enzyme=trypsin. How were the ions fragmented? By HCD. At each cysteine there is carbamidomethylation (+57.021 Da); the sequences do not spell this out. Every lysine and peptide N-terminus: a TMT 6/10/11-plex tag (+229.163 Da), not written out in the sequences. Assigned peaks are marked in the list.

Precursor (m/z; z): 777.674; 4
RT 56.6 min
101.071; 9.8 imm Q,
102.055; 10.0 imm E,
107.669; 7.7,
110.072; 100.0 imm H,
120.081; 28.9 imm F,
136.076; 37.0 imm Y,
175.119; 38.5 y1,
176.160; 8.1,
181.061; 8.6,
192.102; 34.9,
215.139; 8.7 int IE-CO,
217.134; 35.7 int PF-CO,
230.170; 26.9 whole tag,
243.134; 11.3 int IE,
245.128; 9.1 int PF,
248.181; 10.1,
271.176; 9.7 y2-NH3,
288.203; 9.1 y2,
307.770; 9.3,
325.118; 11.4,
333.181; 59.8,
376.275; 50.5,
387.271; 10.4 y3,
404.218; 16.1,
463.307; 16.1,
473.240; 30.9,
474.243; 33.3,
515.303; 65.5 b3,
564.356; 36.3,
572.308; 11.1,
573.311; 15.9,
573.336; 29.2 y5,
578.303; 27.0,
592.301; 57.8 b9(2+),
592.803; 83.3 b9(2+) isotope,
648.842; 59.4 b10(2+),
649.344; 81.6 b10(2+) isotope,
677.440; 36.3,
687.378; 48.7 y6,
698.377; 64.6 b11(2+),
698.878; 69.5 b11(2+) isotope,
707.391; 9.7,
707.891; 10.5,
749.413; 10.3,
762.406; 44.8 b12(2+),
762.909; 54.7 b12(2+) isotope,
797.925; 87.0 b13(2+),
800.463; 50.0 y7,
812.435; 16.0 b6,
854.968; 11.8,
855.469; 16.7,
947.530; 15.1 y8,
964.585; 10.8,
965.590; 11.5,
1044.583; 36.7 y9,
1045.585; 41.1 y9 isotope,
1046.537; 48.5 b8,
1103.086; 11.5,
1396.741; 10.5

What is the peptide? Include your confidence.
LGDPAEYAHLVQAIIENPFLNGEVIR, 99%

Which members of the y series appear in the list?
y1, y2, y3, y5, y6, y7, y8 and y9.

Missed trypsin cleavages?
Missed sites: 0.

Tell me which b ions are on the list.
b3, b6, b8, b9, b10, b11, b12 and b13.

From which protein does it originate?
3-hydroxyacyl-CoA dehydrogenase type-2 (HSD17B10, Q99714), residues 227 to 252.